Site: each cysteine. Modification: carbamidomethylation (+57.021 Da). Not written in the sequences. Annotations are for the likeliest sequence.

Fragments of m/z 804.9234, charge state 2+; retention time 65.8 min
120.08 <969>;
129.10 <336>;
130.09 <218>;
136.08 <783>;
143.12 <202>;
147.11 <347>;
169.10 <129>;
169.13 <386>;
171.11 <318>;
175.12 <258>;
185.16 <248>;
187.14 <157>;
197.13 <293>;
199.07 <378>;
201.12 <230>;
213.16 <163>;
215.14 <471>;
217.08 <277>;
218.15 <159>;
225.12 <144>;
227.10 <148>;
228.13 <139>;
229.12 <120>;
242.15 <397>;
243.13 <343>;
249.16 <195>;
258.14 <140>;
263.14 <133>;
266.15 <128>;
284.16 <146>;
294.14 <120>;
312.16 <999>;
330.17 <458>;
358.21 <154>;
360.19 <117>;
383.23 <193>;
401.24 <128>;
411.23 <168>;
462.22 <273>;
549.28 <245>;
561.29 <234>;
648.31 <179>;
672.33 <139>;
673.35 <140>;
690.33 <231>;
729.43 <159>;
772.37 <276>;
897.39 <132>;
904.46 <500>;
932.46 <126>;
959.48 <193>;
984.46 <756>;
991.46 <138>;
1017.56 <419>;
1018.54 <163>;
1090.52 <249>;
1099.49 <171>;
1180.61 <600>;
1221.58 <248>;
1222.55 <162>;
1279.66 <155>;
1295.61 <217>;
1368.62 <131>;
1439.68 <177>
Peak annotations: 129.10 [y1-H2O]; 130.09 [y1-NH3]; 136.08 [Y immonium]; 147.11 [y1]; 199.07 [b2-H2O]; 201.12 [y2-NH3]; 217.08 [b2]; 218.15 [y2]; 312.16 [b3-H2O]; 330.17 [b3]; 411.23 [b4-H2O]; 462.22 [y4]; 561.29 [y5]; 690.33 [y6]; 904.46 [y8]; 1180.61 [y10]
Sequence: ESLVYLTIEVDEAK
Confidence: very strong, 99%
Mods: none; Elemental formula: C72H117N15O26; Mass error: +1.8 ppm; Bonds covered: 9 of 13; Order taken from the database: E1-S2, Y5-L6, T7-I8, D11-E12

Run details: The runs appear to be proteomic (1 µg total) injections of what may be sand samples, possibly extracted with acetic acid. They fall into two groups (e1 and e2) with three runs each. The sample was digested using trypsin. Acquired with HCD fragmentation.